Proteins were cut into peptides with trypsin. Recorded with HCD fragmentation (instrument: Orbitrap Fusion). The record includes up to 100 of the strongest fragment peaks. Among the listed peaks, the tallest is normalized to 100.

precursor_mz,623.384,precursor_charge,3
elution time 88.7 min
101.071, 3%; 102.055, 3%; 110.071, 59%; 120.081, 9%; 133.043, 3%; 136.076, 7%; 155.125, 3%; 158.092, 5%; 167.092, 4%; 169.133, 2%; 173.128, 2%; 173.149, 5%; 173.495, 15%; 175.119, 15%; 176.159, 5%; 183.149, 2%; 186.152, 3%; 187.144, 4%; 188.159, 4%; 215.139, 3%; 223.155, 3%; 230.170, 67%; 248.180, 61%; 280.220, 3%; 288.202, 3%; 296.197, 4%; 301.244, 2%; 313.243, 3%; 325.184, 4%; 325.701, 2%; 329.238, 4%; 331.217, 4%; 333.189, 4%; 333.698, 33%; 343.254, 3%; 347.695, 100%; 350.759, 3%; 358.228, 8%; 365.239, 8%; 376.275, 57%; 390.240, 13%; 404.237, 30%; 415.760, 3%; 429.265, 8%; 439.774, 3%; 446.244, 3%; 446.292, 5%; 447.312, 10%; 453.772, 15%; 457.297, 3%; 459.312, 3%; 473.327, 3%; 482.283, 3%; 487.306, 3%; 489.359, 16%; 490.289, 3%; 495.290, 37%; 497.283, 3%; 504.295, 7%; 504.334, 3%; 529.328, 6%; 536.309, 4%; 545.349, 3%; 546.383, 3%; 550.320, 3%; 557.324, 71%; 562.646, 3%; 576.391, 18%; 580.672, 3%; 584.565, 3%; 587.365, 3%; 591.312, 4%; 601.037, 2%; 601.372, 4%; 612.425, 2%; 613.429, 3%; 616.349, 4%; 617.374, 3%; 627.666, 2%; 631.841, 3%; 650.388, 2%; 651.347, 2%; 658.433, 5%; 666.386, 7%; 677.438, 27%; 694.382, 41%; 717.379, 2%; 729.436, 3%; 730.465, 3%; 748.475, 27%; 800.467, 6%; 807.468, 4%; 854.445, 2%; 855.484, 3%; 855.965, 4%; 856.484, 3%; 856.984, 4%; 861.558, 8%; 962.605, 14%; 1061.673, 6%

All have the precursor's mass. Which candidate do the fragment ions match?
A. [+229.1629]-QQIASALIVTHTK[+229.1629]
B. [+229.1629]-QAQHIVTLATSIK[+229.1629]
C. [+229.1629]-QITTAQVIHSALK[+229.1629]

B, peptide [+229.1629]-QAQHIVTLATSIK[+229.1629]. Matched b and y ions by option: 2 for A, 17 for B and 3 for C.

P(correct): 0.99
Marked peaks:
347.695: b4²⁺
557.324: b3
230.170: cleaved tag
110.071: Imm-H
376.275: y1
694.382: b4
495.290: b7-H2O²⁺
404.237: b5²⁺
677.438: y4
748.475: y5
576.391: y3
489.359: y2
453.772: b6²⁺
962.605: y7
429.265: b2
861.558: y6
358.228: b1
504.295: b7²⁺
666.386: a4
529.328: a3
1061.673: y8
187.144: int(TL-CO)
807.468: b5
215.139: int(TL)
617.374: precursor-H2O³⁺
730.465: y5-H2O
101.071: Imm-Q